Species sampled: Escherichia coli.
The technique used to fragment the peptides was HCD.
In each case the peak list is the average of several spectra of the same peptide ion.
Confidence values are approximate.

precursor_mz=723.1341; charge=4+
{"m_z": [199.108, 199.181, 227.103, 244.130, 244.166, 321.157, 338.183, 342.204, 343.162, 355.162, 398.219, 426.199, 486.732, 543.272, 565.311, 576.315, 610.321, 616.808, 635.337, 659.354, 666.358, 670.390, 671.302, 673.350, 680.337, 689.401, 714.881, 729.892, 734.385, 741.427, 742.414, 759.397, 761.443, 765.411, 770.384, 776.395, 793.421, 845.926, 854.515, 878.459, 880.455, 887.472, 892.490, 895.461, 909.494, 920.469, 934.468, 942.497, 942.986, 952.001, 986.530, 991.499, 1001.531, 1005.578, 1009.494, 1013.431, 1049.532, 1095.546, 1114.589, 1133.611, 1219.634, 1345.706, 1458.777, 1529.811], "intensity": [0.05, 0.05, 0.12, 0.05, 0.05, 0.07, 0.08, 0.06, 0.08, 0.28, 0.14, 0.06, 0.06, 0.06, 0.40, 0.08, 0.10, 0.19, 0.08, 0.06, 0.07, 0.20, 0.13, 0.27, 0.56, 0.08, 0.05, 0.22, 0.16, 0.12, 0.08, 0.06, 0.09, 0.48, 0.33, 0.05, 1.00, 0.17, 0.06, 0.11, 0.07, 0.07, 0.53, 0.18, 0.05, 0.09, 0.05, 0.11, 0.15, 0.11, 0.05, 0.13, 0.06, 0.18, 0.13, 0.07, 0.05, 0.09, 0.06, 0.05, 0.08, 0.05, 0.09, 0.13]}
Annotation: 199.108 [PE-CO internal], 227.103 [PE internal], 321.157 [y2-NH3], 338.183 [y2], 342.204 [Q(+0.98)LV internal], 343.162 [IDN internal], 398.219 [b3], 565.311 [y4], 576.315 [PIDHL internal], 616.808 [b11++], 673.350 [b12++], 680.337 [y5], 689.401 [PIDHLI internal], 729.892 [b13++], 765.411 [b14++], 770.384 [b7], 776.395 [y6-NH3], 793.421 [y6], 878.459 [b16++], 892.490 [y7], 934.468 [b17-NH3++], 942.986 [b17++], 1005.578 [y8], 1095.546 [b10], 1458.777 [b13], 1529.811 [b14]
Ranked matches:
1) LFHSDAVPIDHLIAPEQ(+0.98)LVIDNIYR - 0.99
PTMs: deamidation on Q17
Formula: C133H205N33O39
Monoisotopic mass: 2888.5072 Da
Intensity explained: 62%
From protein: Trk system potassium uptake protein TrkA (trkA, P0AGI8)
Protein positions: 111-135
Organism: Escherichia coli
Stretches of unproven order: L1-H3, S4-V7, P8-D10, P15-E16, N22-I23, Y24-R25